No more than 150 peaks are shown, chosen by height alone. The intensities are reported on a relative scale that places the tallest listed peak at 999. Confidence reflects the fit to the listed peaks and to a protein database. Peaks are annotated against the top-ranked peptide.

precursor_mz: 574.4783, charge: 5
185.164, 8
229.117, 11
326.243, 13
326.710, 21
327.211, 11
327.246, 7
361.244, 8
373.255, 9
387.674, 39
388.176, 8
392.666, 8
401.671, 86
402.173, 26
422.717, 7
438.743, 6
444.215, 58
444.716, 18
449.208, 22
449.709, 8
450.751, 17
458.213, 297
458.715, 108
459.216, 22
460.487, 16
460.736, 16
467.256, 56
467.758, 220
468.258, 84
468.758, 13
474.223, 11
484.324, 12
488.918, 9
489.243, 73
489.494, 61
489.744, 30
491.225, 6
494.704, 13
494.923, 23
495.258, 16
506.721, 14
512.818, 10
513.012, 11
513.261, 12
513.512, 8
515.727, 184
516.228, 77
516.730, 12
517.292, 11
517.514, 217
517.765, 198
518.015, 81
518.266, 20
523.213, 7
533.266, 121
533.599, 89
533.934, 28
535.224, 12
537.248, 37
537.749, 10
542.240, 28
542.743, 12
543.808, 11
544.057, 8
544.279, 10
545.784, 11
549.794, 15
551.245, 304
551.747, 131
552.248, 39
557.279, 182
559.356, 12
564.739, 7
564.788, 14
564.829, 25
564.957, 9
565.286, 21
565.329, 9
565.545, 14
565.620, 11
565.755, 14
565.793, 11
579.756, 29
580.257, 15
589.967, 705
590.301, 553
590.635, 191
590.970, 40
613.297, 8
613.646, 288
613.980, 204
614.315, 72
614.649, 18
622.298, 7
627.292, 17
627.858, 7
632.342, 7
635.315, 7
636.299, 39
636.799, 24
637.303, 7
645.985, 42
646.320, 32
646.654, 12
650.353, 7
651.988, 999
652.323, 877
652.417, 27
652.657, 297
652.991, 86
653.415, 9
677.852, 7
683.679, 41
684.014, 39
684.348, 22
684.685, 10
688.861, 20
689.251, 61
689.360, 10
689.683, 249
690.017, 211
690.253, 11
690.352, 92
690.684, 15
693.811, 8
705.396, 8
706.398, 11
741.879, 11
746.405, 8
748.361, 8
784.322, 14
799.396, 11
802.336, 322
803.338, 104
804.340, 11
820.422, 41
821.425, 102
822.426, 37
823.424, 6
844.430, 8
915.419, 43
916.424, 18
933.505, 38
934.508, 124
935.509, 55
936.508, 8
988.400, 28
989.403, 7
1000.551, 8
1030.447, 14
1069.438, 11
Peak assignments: 549.794 is y8^2; 677.852 is y10^2 +QQ; 741.879 is y11^2 +Q; 494.923 is y11^3; 799.396 is y12^2 +D; 533.266 is y12^3; 589.967 is y14^3 +GL; 613.646 is y15^3 +A; 651.988 is y16^3 +D; 689.683 is y17^3 +L; 689.251 is b6; 802.336 is b7 +I; 401.671 is b7^2; 915.419 is b8 +L; 458.213 is b8^2; 1030.447 is b9 +D; 515.727 is b9^2; 551.245 is b10^2 +A; 579.756 is b11^2 +G; 636.299 is b12^2 +L; 693.811 is b13^2 +D; 784.322 is b7-18; 392.666 is b7-18^2; 449.208 is b8-18^2; 506.721 is b9-18^2; 542.240 is b10-18^2; 627.292 is b12-18^2; 229.117 is internal DI; 402.173 is b7^2 13C; 449.709 is b8-18^2 13C; 458.715 is b8^2 13C; 459.216 is b8^2 13C2; 495.258 is y11^3 13C; 516.228 is b9^2 13C; 516.730 is b9^2 13C2; 533.599 is y12^3 13C; 533.934 is y12^3 13C2; 542.743 is b10-18^2 13C; 551.747 is b10^2 13C; 552.248 is b10^2 13C2; 580.257 is b11^2 13C; 590.301 is y14^3 13C; 590.635 is y14^3 13C2; 590.970 is y14^3 13C3; 613.980 is y15^3 13C; 614.315 is y15^3 13C2; 614.649 is y15^3 13C3; 636.799 is b12^2 13C; 637.303 is b12^2 13C2; 652.323 is y16^3 13C; 652.657 is y16^3 13C2; 652.991 is y16^3 13C3; 690.017 is y17^3 13C; 690.352 is y17^3 13C2; 690.684 is y17^3 13C3; 803.338 is b7 13C; 804.340 is b7 13C2; 916.424 is b8 13C
Proposed peptide: YHSADDILDAGLDQQQRPQYIHER
How sure: 90%
Modified residues: none
Calculated monoisotopic mass: 2867.3587 Da
Precursor mass error: -1.2 ppm
Matched intensity: 73%
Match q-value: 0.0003
Protein: Protein Shroom2 (Shroom2, A2ALU4)
Taxon: Mus musculus
Precursor neutral mass: 2867.355 Da
Order taken from the database: Y1-D6, R17-R24

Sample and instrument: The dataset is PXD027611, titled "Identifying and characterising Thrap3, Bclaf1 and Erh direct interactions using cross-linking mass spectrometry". The sample derives from Mus musculus. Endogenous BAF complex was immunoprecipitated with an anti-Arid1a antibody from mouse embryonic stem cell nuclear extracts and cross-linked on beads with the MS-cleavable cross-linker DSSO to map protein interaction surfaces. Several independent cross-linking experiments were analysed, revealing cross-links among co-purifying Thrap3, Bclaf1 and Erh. Sample details: strain: mouse embryonic stem cells; material: nuclear extract; treatment: DSSO cross-linking; extract: anti-ARID1A immunoprecipitation, high-pH reversed-phase fractionated. Proteins were subjected to digestion with trypsin. The spectra come from Orbitrap Fusion Lumos, and fragmentation was by CID.